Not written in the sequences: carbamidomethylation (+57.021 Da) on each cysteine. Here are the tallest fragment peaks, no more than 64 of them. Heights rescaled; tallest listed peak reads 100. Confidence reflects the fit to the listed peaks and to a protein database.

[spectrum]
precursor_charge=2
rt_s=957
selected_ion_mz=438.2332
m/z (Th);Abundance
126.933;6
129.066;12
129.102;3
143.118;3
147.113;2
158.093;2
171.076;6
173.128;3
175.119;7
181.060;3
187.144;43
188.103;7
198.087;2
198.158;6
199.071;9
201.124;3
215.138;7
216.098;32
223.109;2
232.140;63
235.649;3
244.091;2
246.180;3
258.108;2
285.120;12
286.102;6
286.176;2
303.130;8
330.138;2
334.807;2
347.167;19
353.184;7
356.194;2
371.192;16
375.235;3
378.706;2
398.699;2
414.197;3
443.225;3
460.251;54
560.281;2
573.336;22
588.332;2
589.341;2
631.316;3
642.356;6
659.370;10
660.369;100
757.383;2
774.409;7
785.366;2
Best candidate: TNSLLDGR (confidence 0.99)
Modified residues: none; Formula: C35H62N12O14; Monoisotopic mass: 874.4508 Da; Mass error: +1.1 ppm; Matched intensity: 70%; From protein: phosphoenolpyruvate mutase (3, A0A2B4SAQ4); Species: Stylophora pistillata; Observed mass: 874.452 Da
Marked peaks:
- y1-NH3, 158.093
- internal SL-CO, 173.128
- y1, 175.119
- a2, 188.103
- b2-H2O, 198.087
- b2-NH3, 199.071
- internal SL, 201.124
- b2, 216.098
- y2, 232.140
- b3-H2O, 285.120
- b3-NH3, 286.102
- b3, 303.130
- y3-NH3, 330.138
- y3, 347.167
- y7-H2O^2, 378.706
- y4-NH3, 443.225
- y4, 460.251
- y5, 573.336
- y6-H2O, 642.356
- y6, 660.369
- y7-NH3, 757.383
- y7, 774.409

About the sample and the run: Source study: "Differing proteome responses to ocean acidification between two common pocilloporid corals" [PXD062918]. The sample is from Stylophora pistillata. Sample conditions: material: whole body tissue; treatment: seawater pCO2 ~940 ppm; time: 62 days; medium: seawater at 28 C; method: Q Exactive HF, label-free. The protease used was trypsin. Fragmentation type: HCD.